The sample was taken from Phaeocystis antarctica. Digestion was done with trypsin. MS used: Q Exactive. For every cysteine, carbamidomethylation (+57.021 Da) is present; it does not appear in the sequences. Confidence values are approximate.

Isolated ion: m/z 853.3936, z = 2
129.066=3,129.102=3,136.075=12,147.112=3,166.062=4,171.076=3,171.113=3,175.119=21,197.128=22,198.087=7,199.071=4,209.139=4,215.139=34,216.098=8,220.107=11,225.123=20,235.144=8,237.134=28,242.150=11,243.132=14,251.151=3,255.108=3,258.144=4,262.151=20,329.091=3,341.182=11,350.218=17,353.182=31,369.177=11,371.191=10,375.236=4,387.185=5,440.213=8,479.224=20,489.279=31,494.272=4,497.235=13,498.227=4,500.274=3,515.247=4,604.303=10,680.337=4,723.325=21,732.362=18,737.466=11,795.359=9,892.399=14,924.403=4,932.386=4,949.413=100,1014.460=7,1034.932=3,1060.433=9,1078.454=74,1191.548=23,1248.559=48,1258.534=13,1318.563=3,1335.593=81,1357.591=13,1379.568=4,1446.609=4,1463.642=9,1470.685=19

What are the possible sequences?
ELQSGLEGCQDNLSR, 0.99

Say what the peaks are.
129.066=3 ?,129.102=3 ?,136.075=12 ?,147.112=3 ?,166.062=4 ?,171.076=3 ?,171.113=3 GL internal,175.119=21 y1,197.128=22 ?,198.087=7 QS-H2O internal,199.071=4 ?,209.139=4 ?,215.139=34 a2,216.098=8 QS internal,220.107=11 ?,225.123=20 b2-H2O,235.144=8 ?,237.134=28 ?,242.150=11 LQ internal,243.132=14 b2,251.151=3 ?,255.108=3 ?,258.144=4 SGL internal,262.151=20 y2,329.091=3 ?,341.182=11 ?,350.218=17 ?,353.182=31 b3-H2O,369.177=11 ?,371.191=10 b3,375.236=4 y3,387.185=5 SGLE internal,440.213=8 b4-H2O,479.224=20 ?,489.279=31 y4,494.272=4 ?,497.235=13 b5-H2O,498.227=4 ?,500.274=3 ?,515.247=4 b5,604.303=10 y5,680.337=4 ?,723.325=21 y13-H2O 2+,732.362=18 y6,737.466=11 ?,795.359=9 ?,892.399=14 y7,924.403=4 ?,932.386=4 y8-NH3,949.413=100 y8,1014.460=7 ?,1034.932=3 ?,1060.433=9 y9-H2O,1078.454=74 y9,1191.548=23 y10,1248.559=48 y11,1258.534=13 ?,1318.563=3 y12-NH3,1335.593=81 y12,1357.591=13 ?,1379.568=4 ?,1446.609=4 y13-NH3,1463.642=9 y13,1470.685=19 ?

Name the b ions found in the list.
b2, b3 and b5.

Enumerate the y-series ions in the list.
y1, y2, y3, y4, y5, y6, y7, y8, y9, y10, y11, y12 and y13.

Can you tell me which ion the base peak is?
Assignment for m/z 949.413: y8, i.e. the last 8 residues (GCQDNLSR), charge 1+.

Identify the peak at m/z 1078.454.
m/z 1078.454 is assigned as y9, that is, the last 9 residues (EGCQDNLSR), charge 1+.